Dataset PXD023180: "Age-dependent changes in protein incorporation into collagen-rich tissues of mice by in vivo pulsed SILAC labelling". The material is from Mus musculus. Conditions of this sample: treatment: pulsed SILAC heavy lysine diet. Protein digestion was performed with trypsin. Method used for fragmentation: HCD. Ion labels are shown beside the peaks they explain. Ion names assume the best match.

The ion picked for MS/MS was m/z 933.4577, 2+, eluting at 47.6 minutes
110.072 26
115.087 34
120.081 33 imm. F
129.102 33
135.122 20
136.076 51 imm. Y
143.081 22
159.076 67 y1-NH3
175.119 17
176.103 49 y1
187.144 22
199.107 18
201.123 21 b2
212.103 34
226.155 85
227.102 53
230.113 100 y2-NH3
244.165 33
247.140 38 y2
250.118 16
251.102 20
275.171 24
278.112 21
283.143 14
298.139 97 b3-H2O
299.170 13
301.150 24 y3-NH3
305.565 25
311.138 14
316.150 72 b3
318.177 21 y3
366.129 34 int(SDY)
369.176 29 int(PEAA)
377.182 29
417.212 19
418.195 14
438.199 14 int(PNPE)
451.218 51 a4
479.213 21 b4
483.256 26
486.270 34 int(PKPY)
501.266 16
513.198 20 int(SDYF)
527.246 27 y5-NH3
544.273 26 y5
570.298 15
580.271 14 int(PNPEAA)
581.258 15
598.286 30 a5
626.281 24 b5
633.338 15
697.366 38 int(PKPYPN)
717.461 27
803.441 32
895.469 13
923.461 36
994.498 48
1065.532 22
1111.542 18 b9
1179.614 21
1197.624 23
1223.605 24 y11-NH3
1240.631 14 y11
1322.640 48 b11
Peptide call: LSDYFPKPYPNPEAAR[Deamidated]
Confidence in the match: probable
Mods: citrullination on R16
Calculated monoisotopic mass: 1864.8996 Da
Explained intensity: 53%
Species: Mus musculus
Residues whose order the peaks leave open: L1-S2, P6-Y9, P10-N11, P12-E13